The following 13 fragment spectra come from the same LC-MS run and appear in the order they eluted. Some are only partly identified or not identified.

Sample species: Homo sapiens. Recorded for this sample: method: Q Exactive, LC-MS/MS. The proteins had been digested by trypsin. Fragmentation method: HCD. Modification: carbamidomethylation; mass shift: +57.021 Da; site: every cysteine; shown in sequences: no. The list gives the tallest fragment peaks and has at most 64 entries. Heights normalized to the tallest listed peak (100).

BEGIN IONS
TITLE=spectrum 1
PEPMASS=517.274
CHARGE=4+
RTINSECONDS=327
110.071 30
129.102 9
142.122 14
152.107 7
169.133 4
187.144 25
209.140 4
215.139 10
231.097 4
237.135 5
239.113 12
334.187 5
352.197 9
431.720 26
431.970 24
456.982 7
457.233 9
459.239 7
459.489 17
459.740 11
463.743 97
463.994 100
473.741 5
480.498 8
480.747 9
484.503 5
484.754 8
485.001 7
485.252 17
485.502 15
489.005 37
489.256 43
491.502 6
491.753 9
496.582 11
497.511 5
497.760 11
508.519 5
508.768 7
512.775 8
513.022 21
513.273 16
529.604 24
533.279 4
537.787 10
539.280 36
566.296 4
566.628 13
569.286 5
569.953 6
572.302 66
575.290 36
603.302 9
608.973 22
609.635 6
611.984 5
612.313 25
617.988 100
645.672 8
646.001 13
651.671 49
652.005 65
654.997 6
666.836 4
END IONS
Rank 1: LTHVQRQEAAQSRREEK
Confidence in the match: 0.75
Alternative assignments: something else (0.25)
Fragment ions: [(617.988, "y15^3+"), (463.994, "y15^4+ isotope"), (463.743, "y15^4+"), (572.302, "y14^3+"), (652.005, "y16^3+ isotope"), (651.671, "y16^3+"), (489.256, "y16^4+ isotope"), (489.005, "y16^4+"), (539.280, "y13^3+"), (110.071, "imm(H)"), (187.144, "a2"), (513.022, "p-17^4+"), (513.273, "p-17^4+ isotope"), (215.139, "b2"), (537.787, "y9^2+"), (352.197, "b3"), (129.102, "y1-18"), (512.775, "p-18^4+"), (334.187, "b3-18"), (666.836, "b12-17^2+")]

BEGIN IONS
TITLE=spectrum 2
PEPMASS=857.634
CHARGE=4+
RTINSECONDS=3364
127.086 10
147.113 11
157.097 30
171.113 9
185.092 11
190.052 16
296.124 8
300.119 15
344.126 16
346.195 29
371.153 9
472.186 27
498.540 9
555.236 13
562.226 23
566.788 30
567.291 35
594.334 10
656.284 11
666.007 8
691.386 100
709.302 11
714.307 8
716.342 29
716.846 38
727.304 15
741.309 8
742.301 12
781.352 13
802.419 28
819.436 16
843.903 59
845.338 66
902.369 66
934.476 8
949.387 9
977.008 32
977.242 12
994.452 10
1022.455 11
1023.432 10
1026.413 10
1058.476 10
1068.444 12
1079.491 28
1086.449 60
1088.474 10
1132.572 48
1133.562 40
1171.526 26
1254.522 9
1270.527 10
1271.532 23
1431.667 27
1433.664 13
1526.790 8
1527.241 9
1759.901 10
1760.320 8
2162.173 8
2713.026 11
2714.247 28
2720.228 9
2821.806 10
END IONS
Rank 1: (ac)-M(ox)ERSPGEGPSPSPMDQPSAPSDPTDQPPAAHAK
Confidence in the match: 0.90
Elemental formula: C142H219N41O54S2 | Matched intensity: 71%
Fragment ions: [(691.386, "y7"), (845.338, "b7"), (902.369, "b8"), (1086.449, "b10"), (843.903, "y17^2+"), (1132.572, "y11"), (716.846, "y14^2+ isotope"), (567.291, "y11^2+ isotope"), (157.097, "internal-SP-28"), (566.788, "y11^2+"), (346.195, "y7^2+"), (716.342, "y14^2+"), (802.419, "y8-17"), (1079.491, "y21^2+"), (1431.667, "y14"), (472.186, "internal-PMDQ"), (1171.526, "y23^2+"), (562.226, "b4"), (190.052, "b1"), (344.126, "internal-PMD"), (819.436, "y8"), (300.119, "internal-PSD"), (781.352, "y23^3+"), (1433.664, "y29^2+"), (555.236, "internal-PSAPSD"), (1068.444, "b10-18"), (185.092, "internal-SP"), (147.113, "y1"), (1022.455, "y20-17^2+"), (594.334, "y6"), (1270.527, "b12"), (371.153, "internal-SPGE"), (741.309, "b14-17^2+"), (934.476, "y9")]

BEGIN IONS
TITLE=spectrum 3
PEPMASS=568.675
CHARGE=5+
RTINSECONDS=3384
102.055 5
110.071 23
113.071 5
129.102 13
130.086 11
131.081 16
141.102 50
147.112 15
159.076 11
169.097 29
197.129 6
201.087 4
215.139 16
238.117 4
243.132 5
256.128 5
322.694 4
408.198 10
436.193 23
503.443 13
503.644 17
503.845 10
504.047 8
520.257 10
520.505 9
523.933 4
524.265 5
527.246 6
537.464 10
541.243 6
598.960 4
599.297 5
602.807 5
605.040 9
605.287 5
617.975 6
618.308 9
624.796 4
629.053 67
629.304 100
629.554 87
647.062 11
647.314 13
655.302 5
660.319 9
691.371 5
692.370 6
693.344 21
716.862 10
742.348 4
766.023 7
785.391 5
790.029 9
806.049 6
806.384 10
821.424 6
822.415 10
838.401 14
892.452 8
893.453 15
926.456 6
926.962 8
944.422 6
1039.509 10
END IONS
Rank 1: ASPAPGSGHPEGPGAHLDMNSLDRAQAAK
Confidence in the match: 0.90
Elemental formula: C118H187N39O41S | Matched intensity: 31%
Fragment ions: [(436.193, "internal-PGSGH"), (110.071, "imm(H)"), (693.344, "y20^3+"), (131.081, "a2"), (147.112, "y1"), (838.401, "y25^3+"), (129.102, "y1-18"), (159.076, "b2"), (130.086, "y1-17"), (806.384, "y24^3+ isotope"), (1039.509, "y20^2+"), (716.862, "y13^2+"), (618.308, "y18^3+ isotope"), (660.319, "y12^2+"), (926.962, "y18^2+ isotope"), (806.049, "y24^3+"), (926.456, "y18^2+"), (617.975, "y18^3+"), (785.391, "y14^2+"), (524.265, "y14^3+ isotope"), (102.055, "imm(E)"), (599.297, "y17^3+ isotope"), (256.128, "b3"), (602.807, "y11^2+"), (238.117, "b3-18"), (523.933, "y14^3+"), (598.960, "y17^3+"), (322.694, "y6^2+")]

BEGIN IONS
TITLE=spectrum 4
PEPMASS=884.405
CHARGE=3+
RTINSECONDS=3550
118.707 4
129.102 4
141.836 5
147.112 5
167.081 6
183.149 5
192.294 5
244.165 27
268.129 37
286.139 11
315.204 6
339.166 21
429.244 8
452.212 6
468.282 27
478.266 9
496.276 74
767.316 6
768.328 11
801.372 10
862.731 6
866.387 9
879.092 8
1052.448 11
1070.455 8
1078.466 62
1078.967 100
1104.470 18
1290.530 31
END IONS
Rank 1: PSTPIPPQEGEEVGESSEEQDNAPK
Confidence in the match: 0.90
Elemental formula: C110H171N29O47 | Matched intensity: 82%
Fragment ions: [(1078.967, "y20^2+ isotope"), (496.276, "b5"), (1078.466, "y20^2+"), (268.129, "b3-18"), (1290.530, "y12"), (244.165, "y2"), (468.282, "a5"), (1104.470, "y10"), (286.139, "b3"), (801.372, "y7"), (478.266, "b5-18"), (429.244, "y4"), (315.204, "y3"), (452.212, "internal-PPQE"), (167.081, "b2-18"), (147.112, "y1"), (129.102, "y1-18")]

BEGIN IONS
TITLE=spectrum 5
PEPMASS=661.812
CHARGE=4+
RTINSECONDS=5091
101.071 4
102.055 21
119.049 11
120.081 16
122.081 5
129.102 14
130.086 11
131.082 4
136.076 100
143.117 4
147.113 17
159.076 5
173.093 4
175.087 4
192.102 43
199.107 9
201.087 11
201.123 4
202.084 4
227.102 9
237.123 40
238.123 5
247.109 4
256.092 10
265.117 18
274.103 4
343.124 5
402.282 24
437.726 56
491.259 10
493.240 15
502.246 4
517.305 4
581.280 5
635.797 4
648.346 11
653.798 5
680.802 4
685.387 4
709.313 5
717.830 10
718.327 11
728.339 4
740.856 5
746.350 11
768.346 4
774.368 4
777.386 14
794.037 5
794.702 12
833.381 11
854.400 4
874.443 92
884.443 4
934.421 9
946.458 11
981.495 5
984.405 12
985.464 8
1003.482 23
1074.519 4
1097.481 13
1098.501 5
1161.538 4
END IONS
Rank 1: YTSEMRSELLGTDSAEPEMDVRK
Confidence in the match: 0.99
Elemental formula: C109H178N30O42S2 | Matched intensity: 77%
Fragment ions: [(136.076, "imm(Y)"), (874.443, "y7"), (437.726, "y7^2+"), (237.123, "a2"), (402.282, "y3"), (1003.482, "y8"), (102.055, "imm(E)"), (265.117, "b2"), (147.113, "y1"), (493.240, "y8-18^2+"), (129.102, "y1-18"), (777.386, "y6"), (1097.481, "b9"), (984.405, "b8"), (648.346, "y5"), (201.087, "internal-AE"), (718.327, "y13^2+ isotope"), (833.381, "b22^3+"), (130.086, "y1-17"), (256.092, "internal-GTD-18"), (717.830, "y13^2+"), (227.102, "internal-EP"), (934.421, "b17^2+"), (199.107, "internal-EP-28"), (985.464, "y8-18"), (581.280, "y10^2+"), (159.076, "internal-GT"), (709.313, "y13-17^2+"), (794.037, "y21^3+"), (274.103, "internal-GTD"), (1074.519, "y9"), (247.109, "b2-18"), (173.093, "internal-AE-28"), (1161.538, "y10"), (131.082, "internal-GT-28"), (680.802, "y12-17^2+"), (517.305, "y4"), (728.339, "internal-PEMDVR"), (774.368, "y14^2+"), (502.246, "y8^2+")]

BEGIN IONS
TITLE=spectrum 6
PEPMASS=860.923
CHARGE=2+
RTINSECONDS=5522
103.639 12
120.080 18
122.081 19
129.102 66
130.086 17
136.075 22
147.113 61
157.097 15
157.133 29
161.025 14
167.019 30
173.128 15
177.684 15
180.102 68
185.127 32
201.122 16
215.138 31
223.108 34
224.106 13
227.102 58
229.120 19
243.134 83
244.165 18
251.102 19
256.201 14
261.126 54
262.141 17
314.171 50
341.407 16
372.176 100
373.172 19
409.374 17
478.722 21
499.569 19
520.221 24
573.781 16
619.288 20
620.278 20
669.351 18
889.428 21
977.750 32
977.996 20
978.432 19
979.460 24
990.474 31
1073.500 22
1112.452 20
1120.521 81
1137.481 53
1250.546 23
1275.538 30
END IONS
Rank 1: IEEVLM(ox)TAQAVEEDK
Confidence in the match: 0.99
Elemental formula: C72H121N17O29S | Matched intensity: 32%
Fragment ions: [(372.176, "b3"), (243.134, "b2"), (129.102, "y1-18"), (147.113, "y1"), (990.474, "y9"), (215.138, "a2"), (520.221, "y4"), (889.428, "y8"), (619.288, "y5"), (373.172, "y3-18"), (262.141, "y2"), (130.086, "y1-17")]

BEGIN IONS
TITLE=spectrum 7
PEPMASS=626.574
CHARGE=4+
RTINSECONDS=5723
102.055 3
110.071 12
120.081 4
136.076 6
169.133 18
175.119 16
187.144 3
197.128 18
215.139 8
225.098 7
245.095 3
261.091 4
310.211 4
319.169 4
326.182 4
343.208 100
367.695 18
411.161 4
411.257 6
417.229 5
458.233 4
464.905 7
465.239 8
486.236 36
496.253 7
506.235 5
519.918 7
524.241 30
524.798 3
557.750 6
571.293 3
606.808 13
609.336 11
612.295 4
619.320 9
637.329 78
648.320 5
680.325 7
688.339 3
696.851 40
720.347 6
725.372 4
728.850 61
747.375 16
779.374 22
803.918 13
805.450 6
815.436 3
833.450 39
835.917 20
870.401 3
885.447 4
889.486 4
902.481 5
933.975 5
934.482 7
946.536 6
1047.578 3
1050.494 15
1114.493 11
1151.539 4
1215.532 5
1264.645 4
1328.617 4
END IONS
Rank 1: HSEGLLPVITPM(ox)AGNQRVEDPAR
Confidence in the match: 0.99
Elemental formula: C106H175N33O35S | Matched intensity: 86%
Fragment ions: [(343.208, "y3"), (637.329, "b6"), (728.850, "y13^2+"), (696.851, "y13-64^2+"), (833.450, "b8"), (486.236, "y13^3+"), (524.241, "b5"), (779.374, "y14^2+"), (835.917, "y15^2+"), (169.133, "internal-PV-28"), (197.128, "internal-PV"), (367.695, "b7^2+"), (747.375, "y14-64^2+"), (175.119, "y1"), (803.918, "y15-64^2+"), (606.808, "y11^2+"), (110.071, "imm(H)"), (609.336, "a6"), (619.320, "b6-18"), (215.139, "internal-IT"), (934.482, "y17^2+ isotope"), (680.325, "y12^2+"), (519.918, "y14^3+"), (496.253, "a5"), (225.098, "b2"), (411.257, "internal-PVIT"), (946.536, "b9"), (805.450, "a8"), (648.320, "y12-64^2+"), (417.229, "b8^2+"), (506.235, "b5-18"), (933.975, "y17^2+"), (310.211, "internal-LPV"), (458.233, "y4"), (326.182, "y3-17"), (319.169, "b6^2+"), (885.447, "y16^2+"), (411.161, "b4"), (571.293, "y10^2+"), (187.144, "internal-IT-28"), (245.095, "internal-PM(ox)"), (1047.578, "b10"), (102.055, "imm(E)"), (815.436, "b8-18")]

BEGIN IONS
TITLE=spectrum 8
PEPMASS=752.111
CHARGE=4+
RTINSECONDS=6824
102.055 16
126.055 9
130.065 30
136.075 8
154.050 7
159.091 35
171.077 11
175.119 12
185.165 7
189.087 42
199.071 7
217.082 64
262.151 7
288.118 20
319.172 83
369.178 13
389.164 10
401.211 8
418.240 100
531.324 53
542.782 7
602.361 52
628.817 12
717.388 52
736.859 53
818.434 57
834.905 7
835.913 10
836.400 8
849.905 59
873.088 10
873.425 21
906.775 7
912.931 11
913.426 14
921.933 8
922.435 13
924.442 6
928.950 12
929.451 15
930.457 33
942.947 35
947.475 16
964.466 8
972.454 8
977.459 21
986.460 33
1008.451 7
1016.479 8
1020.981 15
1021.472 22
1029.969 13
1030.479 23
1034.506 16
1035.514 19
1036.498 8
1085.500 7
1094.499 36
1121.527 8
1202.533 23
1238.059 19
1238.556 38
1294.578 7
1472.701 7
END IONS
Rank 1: SEATPYRPLERGDPEWSSETDALVGSR
Confidence in the match: 0.99
Elemental formula: C128H197N37O47 | Matched intensity: 83%
Fragment ions: [(418.240, "y4"), (319.172, "y3"), (217.082, "b2"), (849.905, "b15^2+"), (818.434, "y8"), (531.324, "y5"), (736.859, "b13^2+"), (602.361, "y6"), (717.388, "y7"), (189.087, "a2"), (1238.556, "b22^2+ isotope"), (1094.499, "b19^2+"), (159.091, "imm(W)"), (942.947, "b16^2+"), (930.457, "y25^3+"), (986.460, "b17^2+"), (1202.533, "b21^2+"), (1030.479, "b18^2+ isotope"), (1021.472, "b18-17^2+"), (873.425, "y23^3+ isotope"), (977.459, "b17-18^2+"), (288.118, "b3"), (1035.514, "y10 isotope"), (1238.059, "b22^2+"), (102.055, "imm(E)"), (1034.506, "y10"), (947.475, "y9"), (1020.981, "b18-18^2+"), (922.435, "y17-18^2+"), (1029.969, "b18^2+"), (175.119, "y1"), (873.088, "y23^3+"), (389.164, "b4"), (401.211, "y4-17"), (136.075, "imm(Y)"), (262.151, "y2"), (1472.701, "b13"), (199.071, "b2-18"), (906.775, "y24^3+"), (1085.500, "b19-18^2+")]

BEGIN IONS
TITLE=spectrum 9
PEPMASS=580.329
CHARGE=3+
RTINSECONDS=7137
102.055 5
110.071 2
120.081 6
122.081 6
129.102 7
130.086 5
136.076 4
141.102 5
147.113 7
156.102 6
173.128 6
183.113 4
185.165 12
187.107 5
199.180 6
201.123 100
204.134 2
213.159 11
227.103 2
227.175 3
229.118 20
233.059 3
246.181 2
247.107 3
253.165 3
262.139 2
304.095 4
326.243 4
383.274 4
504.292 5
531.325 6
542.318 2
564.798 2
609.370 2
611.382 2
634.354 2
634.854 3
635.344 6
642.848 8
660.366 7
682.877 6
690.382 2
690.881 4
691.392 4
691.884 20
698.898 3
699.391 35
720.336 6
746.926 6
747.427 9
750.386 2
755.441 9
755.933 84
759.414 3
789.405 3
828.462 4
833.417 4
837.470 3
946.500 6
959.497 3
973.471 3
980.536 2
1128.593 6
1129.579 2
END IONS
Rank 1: DILLRPELEELRN(deam)K
Confidence in the match: 0.99
Elemental formula: C76H131N21O25 | Matched intensity: 64%
Fragment ions: [(201.123, "a2"), (755.933, "y12^2+"), (699.391, "y11^2+"), (229.118, "b2"), (747.427, "y12-18^2+ isotope"), (642.848, "y10^2+"), (147.113, "y1"), (660.366, "y5"), (129.102, "y1-18"), (531.325, "y4"), (746.926, "y12-18^2+"), (1128.593, "y9"), (199.180, "internal-IL-28"), (504.292, "y12^3+"), (130.086, "y1-17"), (102.055, "imm(E)"), (383.274, "internal-LLR"), (690.881, "y11-17^2+"), (227.175, "internal-IL"), (789.405, "y6"), (690.382, "y11-18^2+"), (611.382, "b5"), (227.103, "internal-PE"), (564.798, "y9^2+"), (262.139, "y2")]

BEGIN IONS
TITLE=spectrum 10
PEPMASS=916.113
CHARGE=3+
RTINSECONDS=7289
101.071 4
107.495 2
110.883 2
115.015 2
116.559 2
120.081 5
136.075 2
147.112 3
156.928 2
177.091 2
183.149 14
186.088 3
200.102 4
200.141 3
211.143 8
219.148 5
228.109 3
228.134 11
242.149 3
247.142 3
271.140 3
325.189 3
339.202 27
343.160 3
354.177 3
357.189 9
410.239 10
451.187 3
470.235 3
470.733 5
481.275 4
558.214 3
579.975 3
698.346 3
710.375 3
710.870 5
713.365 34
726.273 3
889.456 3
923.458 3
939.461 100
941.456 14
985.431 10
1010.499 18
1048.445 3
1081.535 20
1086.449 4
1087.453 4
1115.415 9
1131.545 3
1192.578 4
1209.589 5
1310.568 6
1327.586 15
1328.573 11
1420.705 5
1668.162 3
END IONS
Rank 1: NLDPENGSGMALQPLQAAPEPGAQGQR
Confidence in the match: 0.90
Elemental formula: C114H184N36O41S | Matched intensity: 72%
Fragment ions: [(939.461, "y9"), (713.365, "y7"), (339.202, "internal-LQP"), (1081.535, "y11"), (1010.499, "y10"), (1327.586, "b13"), (183.149, "internal-PL-28"), (228.134, "b2"), (410.239, "internal-ALQP"), (357.189, "y7^2+"), (211.143, "internal-PL"), (1310.568, "b13-17"), (1209.589, "y12"), (1087.453, "b11 isotope"), (1086.449, "b11"), (200.102, "internal-QA"), (101.071, "imm(Q)"), (481.275, "internal-PLQAA"), (242.149, "internal-LQ"), (470.235, "y9^2+"), (200.141, "a2"), (923.458, "y18-17^2+"), (271.140, "internal-QAA"), (186.088, "internal-QG"), (710.375, "y14^2+"), (343.160, "b3"), (354.177, "internal-PGAQ")]

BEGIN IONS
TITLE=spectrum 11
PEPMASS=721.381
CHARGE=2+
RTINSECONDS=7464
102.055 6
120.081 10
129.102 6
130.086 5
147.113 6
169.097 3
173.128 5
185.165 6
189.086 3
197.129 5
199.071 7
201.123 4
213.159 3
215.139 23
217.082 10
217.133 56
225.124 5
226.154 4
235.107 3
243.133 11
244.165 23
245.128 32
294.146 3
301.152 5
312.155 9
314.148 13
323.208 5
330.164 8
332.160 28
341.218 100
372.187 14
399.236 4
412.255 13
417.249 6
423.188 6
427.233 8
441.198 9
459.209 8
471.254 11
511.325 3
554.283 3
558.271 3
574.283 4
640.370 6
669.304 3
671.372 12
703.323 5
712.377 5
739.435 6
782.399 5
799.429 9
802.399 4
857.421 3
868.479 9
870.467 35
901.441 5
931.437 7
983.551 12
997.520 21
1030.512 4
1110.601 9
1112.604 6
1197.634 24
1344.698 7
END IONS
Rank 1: PFSIEEVEVAPPK
Confidence in the match: 0.99
Elemental formula: C67H104N14O21 | Matched intensity: 73%
Fragment ions: [(341.218, "y3"), (217.133, "a2"), (245.128, "b2"), (332.160, "b3"), (1197.634, "y11"), (244.165, "y2"), (215.139, "internal-IE-28"), (997.520, "y9"), (412.255, "y4"), (314.148, "b3-18"), (243.133, "internal-IE"), (120.081, "imm(F)"), (868.479, "y8"), (1110.601, "y10"), (312.155, "internal-SIE-18"), (330.164, "internal-SIE"), (459.209, "internal-SIEE"), (427.233, "b4-18"), (1344.698, "y12"), (931.437, "b8"), (102.055, "imm(E)"), (640.370, "y6"), (739.435, "y7"), (147.113, "y1"), (129.102, "y1-18"), (173.128, "internal-SI-28"), (225.124, "internal-IE-18"), (712.377, "p-18^2+"), (703.323, "b6"), (323.208, "y3-18"), (130.086, "y1-17"), (1030.512, "b9"), (201.123, "internal-SI"), (802.399, "b7"), (226.154, "y2-18"), (574.283, "b5"), (511.325, "y5"), (235.107, "internal-FS"), (169.097, "internal-AP")]

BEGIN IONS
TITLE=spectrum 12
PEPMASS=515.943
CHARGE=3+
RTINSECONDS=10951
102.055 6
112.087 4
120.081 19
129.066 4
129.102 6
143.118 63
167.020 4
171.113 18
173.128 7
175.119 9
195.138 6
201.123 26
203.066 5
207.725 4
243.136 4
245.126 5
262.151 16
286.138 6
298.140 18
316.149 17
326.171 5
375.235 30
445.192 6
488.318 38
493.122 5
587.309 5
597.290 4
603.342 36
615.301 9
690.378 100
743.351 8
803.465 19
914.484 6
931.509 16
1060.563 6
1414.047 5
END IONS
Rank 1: AVDSLEQISN(deam)LISR
Confidence in the match: 0.99
Elemental formula: C65H112N18O25 | Matched intensity: 88%
Fragment ions: [(690.378, "y6"), (143.118, "a2"), (488.318, "y4"), (603.342, "y5"), (375.235, "y3"), (201.123, "internal-SL"), (803.465, "y7"), (171.113, "b2"), (298.140, "internal-DSL-18"), (316.149, "internal-DSL"), (262.151, "y2"), (931.509, "y8"), (175.119, "y1"), (615.301, "b6"), (743.351, "b7"), (173.128, "internal-SL-28"), (286.138, "b3"), (445.192, "internal-DSLE"), (1060.563, "y9"), (102.055, "imm(E)"), (914.484, "y8-17"), (203.066, "internal-DS"), (245.126, "y2-17"), (243.136, "internal-LE"), (597.290, "b6-18"), (112.087, "imm(R-17)")]

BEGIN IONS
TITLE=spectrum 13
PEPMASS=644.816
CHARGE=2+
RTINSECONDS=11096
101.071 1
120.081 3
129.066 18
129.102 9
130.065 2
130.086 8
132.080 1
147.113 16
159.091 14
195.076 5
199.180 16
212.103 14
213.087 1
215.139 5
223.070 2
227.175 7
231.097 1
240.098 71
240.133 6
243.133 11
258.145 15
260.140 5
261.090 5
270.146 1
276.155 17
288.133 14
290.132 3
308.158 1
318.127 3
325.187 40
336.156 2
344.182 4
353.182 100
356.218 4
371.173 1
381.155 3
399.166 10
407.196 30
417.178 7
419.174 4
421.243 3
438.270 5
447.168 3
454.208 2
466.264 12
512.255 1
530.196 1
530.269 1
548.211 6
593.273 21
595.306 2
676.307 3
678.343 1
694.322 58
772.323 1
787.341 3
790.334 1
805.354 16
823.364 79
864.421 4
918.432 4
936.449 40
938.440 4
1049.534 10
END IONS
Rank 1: (pyro)-QQLLETWMEK
Confidence in the match: 0.99
Elemental formula: C58H89N13O18S | Matched intensity: 91%
Fragment ions: [(353.182, "b3"), (823.364, "y6"), (240.098, "b2"), (694.322, "y5"), (936.449, "y7"), (325.187, "a3"), (407.196, "y3"), (593.273, "y4"), (276.155, "y2"), (147.113, "y1"), (805.354, "y6-18"), (199.180, "internal-LL-28"), (258.145, "y2-18"), (159.091, "imm(W)"), (212.103, "a2"), (288.133, "internal-TW"), (466.264, "b4"), (243.133, "internal-LE"), (1049.534, "y8"), (399.166, "internal-ETW-18"), (129.102, "y1-18"), (130.086, "y1-17"), (417.178, "internal-ETW"), (227.175, "internal-LL"), (438.270, "a4"), (260.140, "internal-TW-28"), (215.139, "internal-LE-28"), (261.090, "internal-ME"), (344.182, "internal-LET"), (864.421, "b7-18"), (356.218, "internal-LLE"), (419.174, "internal-TWM"), (918.432, "y7-18"), (676.307, "y5-18"), (290.132, "internal-WM-28"), (318.127, "internal-WM"), (447.168, "internal-WME"), (223.070, "b2-17"), (336.156, "b3-17"), (595.306, "b5"), (678.343, "b6-18"), (101.071, "imm(Q)"), (231.097, "internal-ET"), (213.087, "internal-ET-18")]